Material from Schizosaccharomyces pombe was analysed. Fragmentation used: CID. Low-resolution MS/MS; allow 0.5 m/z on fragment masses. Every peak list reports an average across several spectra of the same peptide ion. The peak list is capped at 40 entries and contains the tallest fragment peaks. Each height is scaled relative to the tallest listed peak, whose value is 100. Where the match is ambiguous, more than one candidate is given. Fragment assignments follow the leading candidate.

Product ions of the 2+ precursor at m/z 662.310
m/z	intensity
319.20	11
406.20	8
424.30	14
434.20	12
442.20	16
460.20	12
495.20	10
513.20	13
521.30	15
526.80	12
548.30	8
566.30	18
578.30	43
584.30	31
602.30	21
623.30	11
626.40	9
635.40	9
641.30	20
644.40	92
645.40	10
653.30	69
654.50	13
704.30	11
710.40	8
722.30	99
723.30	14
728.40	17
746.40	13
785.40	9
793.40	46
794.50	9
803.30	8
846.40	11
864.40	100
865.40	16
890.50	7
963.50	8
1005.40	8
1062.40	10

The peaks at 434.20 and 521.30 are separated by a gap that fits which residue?
The residue mass of serine (S) is 87.03, which matches the gap of 87.10.

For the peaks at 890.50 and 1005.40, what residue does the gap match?
That is a gap of 114.90, so it matches aspartate (D) (residue mass 115.03).

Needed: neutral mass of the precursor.
Multiplying (m/z − 1.00728) by 2 gives a neutral mass of 1322.605 Da.

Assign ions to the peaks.
* 319.20 = y3
* 434.20 = y4
* 442.20 = b5-18
* 460.20 = b5
* 513.20 = b6-18
* 521.30 = y5
* 578.30 = y6
* 584.30 = b7-18
* 602.30 = b7
* 641.30 = b8-18
* 653.30 = parent-18(2+)
* 704.30 = y8-18
* 722.30 = y8
* 723.30 = y8 M+1
* 728.40 = b9-18
* 746.40 = b9
* 785.40 = b10-18
* 793.40 = y9
* 794.50 = y9 M+1
* 803.30 = b10
* 846.40 = y10-18
* 864.40 = y10
* 865.40 = y10 M+1
* 890.50 = b11
* 963.50 = y11
* 1005.40 = b12
* 1062.40 = b13

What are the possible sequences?
- GTTTVAAGSGSDGSR - 99%